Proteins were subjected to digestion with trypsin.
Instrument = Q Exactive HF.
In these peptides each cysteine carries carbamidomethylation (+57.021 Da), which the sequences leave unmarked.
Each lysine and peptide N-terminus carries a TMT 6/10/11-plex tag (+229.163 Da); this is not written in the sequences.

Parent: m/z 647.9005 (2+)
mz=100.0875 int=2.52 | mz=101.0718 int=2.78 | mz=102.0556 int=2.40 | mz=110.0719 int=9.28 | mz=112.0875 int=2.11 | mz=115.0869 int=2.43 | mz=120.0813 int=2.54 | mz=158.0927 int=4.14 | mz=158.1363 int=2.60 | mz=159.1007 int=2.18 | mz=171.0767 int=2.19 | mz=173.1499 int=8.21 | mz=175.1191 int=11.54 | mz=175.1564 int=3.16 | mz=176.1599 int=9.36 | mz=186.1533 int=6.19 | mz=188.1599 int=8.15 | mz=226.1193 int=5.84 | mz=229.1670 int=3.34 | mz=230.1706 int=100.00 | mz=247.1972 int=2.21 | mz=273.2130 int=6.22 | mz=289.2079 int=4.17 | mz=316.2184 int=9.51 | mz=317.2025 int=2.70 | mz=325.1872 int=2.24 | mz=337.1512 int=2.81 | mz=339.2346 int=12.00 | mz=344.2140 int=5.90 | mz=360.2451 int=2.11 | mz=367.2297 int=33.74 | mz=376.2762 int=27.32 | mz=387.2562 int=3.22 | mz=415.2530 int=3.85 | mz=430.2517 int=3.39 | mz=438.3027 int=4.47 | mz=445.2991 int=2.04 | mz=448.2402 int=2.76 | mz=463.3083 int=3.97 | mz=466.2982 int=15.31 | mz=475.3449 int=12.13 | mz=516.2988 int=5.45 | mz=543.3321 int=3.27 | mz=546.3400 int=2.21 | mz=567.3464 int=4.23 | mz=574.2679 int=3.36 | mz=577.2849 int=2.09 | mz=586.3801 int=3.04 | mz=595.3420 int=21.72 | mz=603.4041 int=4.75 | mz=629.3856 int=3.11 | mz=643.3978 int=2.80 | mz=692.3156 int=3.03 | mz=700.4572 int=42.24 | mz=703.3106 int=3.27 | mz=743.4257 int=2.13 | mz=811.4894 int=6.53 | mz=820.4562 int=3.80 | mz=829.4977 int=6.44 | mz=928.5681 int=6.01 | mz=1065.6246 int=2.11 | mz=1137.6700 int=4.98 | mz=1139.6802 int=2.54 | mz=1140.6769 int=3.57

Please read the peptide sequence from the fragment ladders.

For precursor m/z 647.9005 and charge 2+: neutral mass 1293.786 Da.

Reading the y ions from the C-terminus, with water plus a proton (19.018) as the start:
y1 376.2762: +357.2584 = K(+229.16)
y2 475.3449: +99.0687 = V
y3 603.4041: +128.0592 = Q
y4 700.4572: +97.0531 = P
y5 829.4977: +129.0405 = E
y6 928.5681: +99.0704 = V
Interval from the last y ion to the full peptide (MH+): 366.23 = H with the terminal +229.16

The b series is read from the N-terminus and starts from a proton (1.007):
b1 367.2297: +366.2224 = H with the terminal +229.16
b2 466.2982: +99.0685 = V
b3 595.3420: +129.0438 = E
b5 820.4562: +225.1142 = a gap that could be P + Q
Delta (MH+ - H2O - last b): 456.33 = a gap that could be K(+229.16) + V

Calculated mass 1293.781 Da; matched peptide HVEPQVK.

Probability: 99%
Peaks accounted for:
* 376.2762 = y1 +K
* 475.3449 = y2 +V
* 603.4041 = y3 +Q
* 700.4572 = y4 +P
* 829.4977 = y5 +E
* 415.2530 = y5++
* 928.5681 = y6 +V
* 367.2297 = b1 +H
* 466.2982 = b2 +V
* 595.3420 = b3 +E
* 820.4562 = b5 +PQ
* 586.3801 = y3-NH3
* 811.4894 = y5-H2O
* 339.2346 = a1
* 438.3027 = a2
* 567.3464 = a3
* 226.1193 = internal PQ
* 325.1872 = internal PQV
* 101.0718 = imm Q
* 102.0556 = imm E
* 110.0719 = imm H
* 230.1706 = intact tag